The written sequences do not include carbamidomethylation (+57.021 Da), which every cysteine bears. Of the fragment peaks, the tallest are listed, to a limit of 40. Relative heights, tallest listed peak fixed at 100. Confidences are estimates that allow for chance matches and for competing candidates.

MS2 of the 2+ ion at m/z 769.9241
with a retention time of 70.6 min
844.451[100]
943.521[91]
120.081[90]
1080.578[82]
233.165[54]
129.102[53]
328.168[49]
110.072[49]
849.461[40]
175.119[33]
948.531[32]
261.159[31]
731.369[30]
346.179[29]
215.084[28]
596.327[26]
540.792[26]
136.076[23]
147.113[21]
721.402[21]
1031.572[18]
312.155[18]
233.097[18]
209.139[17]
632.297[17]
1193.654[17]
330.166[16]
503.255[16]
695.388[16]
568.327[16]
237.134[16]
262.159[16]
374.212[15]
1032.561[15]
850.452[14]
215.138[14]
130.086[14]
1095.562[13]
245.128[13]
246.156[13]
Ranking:
- MTLLHVLVEEAQR | 0.99
PTMs: none; Explained intensity: 57%; Backbone bonds with an ion: 10 of 12; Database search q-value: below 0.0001
Peak assignments:
844.451[100] y7
943.521[91] y8
120.081[90] unassigned
1080.578[82] y9
233.165[54] unassigned
129.102[53] unassigned
328.168[49] b3-H2O
110.072[49] imm. H
849.461[40] unassigned
175.119[33] y1
948.531[32] unassigned
261.159[31] unassigned
731.369[30] y6
346.179[29] b3
215.084[28] b2-H2O
596.327[26] b5
540.792[26] y9²⁺
136.076[23] unassigned
147.113[21] unassigned
721.402[21] unassigned
1031.572[18] unassigned
312.155[18] unassigned
233.097[18] b2
209.139[17] int. HV-CO
632.297[17] y5
1193.654[17] y10
330.166[16] unassigned
503.255[16] y4
695.388[16] b6
568.327[16] a5
237.134[16] int. HV
262.159[16] unassigned
374.212[15] y3
1032.561[15] unassigned
850.452[14] unassigned
215.138[14] unassigned
130.086[14] unassigned
1095.562[13] unassigned
245.128[13] unassigned
246.156[13] unassigned
Another precursor seems to contribute: LTDIM(+15.99)VQFQALSR, 2+, precursor 769.41. Ions: 215.14 b2, 330.17 b3, 721.40 y6, 849.46 y7, 948.53 y8, 1095.56 y9

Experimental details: Origin (species): Dreissena polymorpha. The protease used was trypsin. Measurements were performed with Q Exactive as the instrument.